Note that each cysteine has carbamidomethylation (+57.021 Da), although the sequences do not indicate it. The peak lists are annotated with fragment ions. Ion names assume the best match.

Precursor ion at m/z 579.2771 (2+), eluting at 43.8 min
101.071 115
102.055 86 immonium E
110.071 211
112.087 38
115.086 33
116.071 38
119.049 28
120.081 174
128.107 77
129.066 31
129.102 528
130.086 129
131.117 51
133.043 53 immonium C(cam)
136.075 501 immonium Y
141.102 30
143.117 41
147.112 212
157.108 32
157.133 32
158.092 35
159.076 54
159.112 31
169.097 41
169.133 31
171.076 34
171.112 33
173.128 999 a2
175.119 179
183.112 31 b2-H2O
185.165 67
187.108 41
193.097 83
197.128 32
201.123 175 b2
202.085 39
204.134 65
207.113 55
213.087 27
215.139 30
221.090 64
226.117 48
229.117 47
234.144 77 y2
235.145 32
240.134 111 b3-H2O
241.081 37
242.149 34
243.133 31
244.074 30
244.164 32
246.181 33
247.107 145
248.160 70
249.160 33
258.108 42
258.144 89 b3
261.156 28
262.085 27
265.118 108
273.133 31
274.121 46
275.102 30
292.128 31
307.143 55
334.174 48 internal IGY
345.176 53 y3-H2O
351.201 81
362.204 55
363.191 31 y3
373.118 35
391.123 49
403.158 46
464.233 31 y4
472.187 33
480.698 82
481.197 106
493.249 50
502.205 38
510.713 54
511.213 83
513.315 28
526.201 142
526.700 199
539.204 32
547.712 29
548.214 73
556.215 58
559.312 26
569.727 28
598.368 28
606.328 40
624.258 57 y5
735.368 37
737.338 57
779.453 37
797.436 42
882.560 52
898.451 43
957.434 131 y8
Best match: SIGYLCTEKS
How sure: very likely, 90%
Could also be: n/a
Chemical formula: C49H80N12O18S | Calculated mass: 1156.5434 Da | Precursor error: -3.3 ppm | Backbone bonds with an ion: 6 of 9 | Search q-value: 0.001 | Protein match: Protein LEG1 homolog (LEG1, Q6P5S2) | Protein positions: 303-312 | Protein's organism: Homo sapiens | Observed mass: 1156.540 Da | Cleavage: one end was not made by the enzyme

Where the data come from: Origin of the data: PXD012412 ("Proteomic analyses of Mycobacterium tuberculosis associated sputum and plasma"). Species in the dataset: Mycobacterium tuberculosis and Homo sapiens. Recorded for this sample: extract: FASP tryptic digest. Digested with trypsin. Instrument used: Q Exactive. Fragmentation used: HCD.